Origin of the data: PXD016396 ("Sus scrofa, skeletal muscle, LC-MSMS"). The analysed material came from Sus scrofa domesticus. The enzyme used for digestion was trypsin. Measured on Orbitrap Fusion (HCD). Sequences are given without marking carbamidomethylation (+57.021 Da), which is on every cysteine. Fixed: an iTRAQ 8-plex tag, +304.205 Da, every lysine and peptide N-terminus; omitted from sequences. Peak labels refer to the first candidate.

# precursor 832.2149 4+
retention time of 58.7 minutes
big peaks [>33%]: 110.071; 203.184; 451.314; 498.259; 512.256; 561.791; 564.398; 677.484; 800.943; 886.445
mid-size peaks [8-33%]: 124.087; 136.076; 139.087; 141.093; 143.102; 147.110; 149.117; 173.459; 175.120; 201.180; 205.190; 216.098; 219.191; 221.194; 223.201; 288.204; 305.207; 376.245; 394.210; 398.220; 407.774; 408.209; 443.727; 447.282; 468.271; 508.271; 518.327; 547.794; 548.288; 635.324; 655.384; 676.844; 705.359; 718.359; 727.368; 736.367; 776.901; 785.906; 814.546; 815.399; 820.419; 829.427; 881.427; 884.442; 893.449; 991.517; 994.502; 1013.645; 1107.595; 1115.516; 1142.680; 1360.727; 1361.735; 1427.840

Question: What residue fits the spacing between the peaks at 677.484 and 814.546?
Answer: The gap comes to 137.062. The residue that fits is histidine (H), residue mass 137.059.

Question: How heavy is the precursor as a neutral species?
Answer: In daltons, 3324.830, from (m/z − 1.00728) × 4.

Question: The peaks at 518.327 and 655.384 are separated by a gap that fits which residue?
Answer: The gap comes to 137.057. The residue that fits is histidine (H), residue mass 137.059.

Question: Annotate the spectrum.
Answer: 451.314 (y1); 564.398 (y2); 677.484 (y3); 814.546 (y4); 407.774 (y4(2+)); 1013.645 (y6); 1142.680 (y7); 1427.840 (y10); 376.245 (b1); 447.282 (b2); 518.327 (b3); 655.384 (b4); 815.399 (b5); 408.209 (b5(2+)); 886.445 (b6); 443.727 (b6(2+)); 512.256 (b7(2+)); 561.791 (b8(2+)); 635.324 (b9(2+)); 736.367 (b11(2+)); 785.906 (b12(2+)); 829.427 (b13(2+)); 893.449 (b14(2+)); 676.844 (b10-18(2+)); 727.368 (b11-18(2+)); 776.901 (b12-18(2+)); 820.419 (b13-18(2+)); 884.442 (b14-18(2+)); 991.517 (b16-18(2+)); 216.098 (int SQ); 110.071 (Imm-H)

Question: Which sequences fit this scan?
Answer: AAAHCAHVFTTVSQITAIEAQHLLK (prob. 0.99)

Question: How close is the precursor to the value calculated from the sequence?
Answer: Expected m/z 832.2129; deviation +2.4 ppm.

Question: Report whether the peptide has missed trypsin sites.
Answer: None present.

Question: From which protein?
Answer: Glycogen [starch] synthase (A0A8D0UKD8), residues 247 to 271 (shared; other genes: 5).

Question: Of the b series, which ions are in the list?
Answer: b1, b2, b3, b4, b5, b6, b7, b8, b9, b11, b12, b13 and b14.